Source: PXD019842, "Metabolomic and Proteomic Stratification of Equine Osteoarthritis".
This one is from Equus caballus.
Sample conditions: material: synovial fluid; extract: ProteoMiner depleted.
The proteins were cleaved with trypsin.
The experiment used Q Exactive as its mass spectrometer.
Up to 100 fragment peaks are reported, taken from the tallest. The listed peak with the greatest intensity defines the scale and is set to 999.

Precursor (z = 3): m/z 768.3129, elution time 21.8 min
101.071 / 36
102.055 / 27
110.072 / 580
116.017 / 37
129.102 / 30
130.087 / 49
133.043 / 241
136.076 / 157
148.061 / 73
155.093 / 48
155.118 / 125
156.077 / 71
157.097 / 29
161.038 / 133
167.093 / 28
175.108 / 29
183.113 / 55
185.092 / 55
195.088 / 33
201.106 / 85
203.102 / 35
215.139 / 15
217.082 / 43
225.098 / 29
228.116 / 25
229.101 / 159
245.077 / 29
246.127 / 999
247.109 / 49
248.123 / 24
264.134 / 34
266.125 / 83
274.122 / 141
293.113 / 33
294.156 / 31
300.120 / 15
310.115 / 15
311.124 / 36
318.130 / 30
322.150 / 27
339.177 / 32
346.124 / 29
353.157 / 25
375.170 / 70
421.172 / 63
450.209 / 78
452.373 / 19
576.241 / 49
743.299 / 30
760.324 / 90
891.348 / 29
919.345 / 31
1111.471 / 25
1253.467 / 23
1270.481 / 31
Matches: {"C[+57.0215]LTTDEYDGHSTYPSHQYE": 0.90}
PTMs: carbamidomethylation on C1; Molecular formula: C98H135N25O38S; Matched intensity: 75%; Cleavages seen: 7 of 18; Source protein: Biliverdin reductase B (BLVRB, F7D2D9); Position in protein: 205-223; Measured neutral mass: 2301.917 Da; Order taken from the database: C1-L2, T4-H10, S11-Y13, P14-S15, H16-Q17
Fragment annotation:
immonium Q: 101.07
immonium E: 102.06
immonium H: 110.07
a(1): 133.04
immonium Y: 136.08
y(1): 148.06
int. PS-CO: 157.10
int. GH-CO: 167.09
int. TT-CO: 175.11
int. PS: 185.09
int. GH: 195.09
int. TT: 203.10
int. LT: 215.14
int. TD: 217.08
int. HS: 225.10
int. DE: 245.08
a(2): 246.13
int. HQ: 266.13
b(2): 274.12
y(2)-H2O: 293.11
int. TTD-H2O: 300.12
int. DGH: 310.12
y(2): 311.12
int. TTD: 318.13
int. PSH: 322.15
int. TDE: 346.12
int. SHQ: 353.16
b(3): 375.17
y(3)-H2O: 421.17
int. PSHQ: 450.21
y(4): 576.24
y(6)-NH3: 743.30
y(6): 760.32
y(9): 1111.47